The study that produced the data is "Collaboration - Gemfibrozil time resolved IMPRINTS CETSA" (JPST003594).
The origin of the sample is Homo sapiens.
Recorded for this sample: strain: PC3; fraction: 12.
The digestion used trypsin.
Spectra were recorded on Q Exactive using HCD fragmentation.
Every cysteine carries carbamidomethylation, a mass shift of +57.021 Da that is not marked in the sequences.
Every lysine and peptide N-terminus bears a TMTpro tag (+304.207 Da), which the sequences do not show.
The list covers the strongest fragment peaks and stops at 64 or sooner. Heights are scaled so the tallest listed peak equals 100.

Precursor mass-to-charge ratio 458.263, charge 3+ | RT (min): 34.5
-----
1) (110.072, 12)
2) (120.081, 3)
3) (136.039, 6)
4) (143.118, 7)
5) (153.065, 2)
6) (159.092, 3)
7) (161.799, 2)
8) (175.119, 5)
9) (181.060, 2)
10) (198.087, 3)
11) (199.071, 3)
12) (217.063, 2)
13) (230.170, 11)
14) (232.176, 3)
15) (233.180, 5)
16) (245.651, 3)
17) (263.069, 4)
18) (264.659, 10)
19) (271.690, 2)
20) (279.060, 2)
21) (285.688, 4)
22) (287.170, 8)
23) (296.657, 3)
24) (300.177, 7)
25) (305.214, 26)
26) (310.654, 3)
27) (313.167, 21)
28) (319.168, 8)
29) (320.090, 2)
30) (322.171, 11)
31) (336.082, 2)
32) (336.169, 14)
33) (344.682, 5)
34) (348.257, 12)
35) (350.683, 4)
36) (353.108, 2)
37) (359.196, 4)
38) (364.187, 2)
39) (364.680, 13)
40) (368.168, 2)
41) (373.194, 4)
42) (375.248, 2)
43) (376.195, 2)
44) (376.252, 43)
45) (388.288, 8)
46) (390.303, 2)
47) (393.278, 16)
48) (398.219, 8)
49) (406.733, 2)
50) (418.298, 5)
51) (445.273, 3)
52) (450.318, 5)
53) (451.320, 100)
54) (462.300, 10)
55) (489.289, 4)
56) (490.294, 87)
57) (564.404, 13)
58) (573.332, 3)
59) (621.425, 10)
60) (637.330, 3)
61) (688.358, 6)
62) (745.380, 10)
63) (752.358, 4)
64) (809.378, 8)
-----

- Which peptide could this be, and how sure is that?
  ANM(ox)DGLK
Estimated confidence: 0.99

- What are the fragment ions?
  263.069 internal M(ox)D; 305.214 whole tag; 320.090 internal M(ox)DG; 348.257 a1; 376.252 b1; 451.320 y1; 462.300 a2; 490.294 b2; 564.404 y2; 573.332 b3-CH4SO; 621.425 y3; 637.330 b3; 688.358 b4-CH4SO; 745.380 b5-CH4SO; 752.358 b4; 809.378 b5

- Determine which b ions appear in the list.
  b1, b2, b3, b4 and b5.

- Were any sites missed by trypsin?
  None.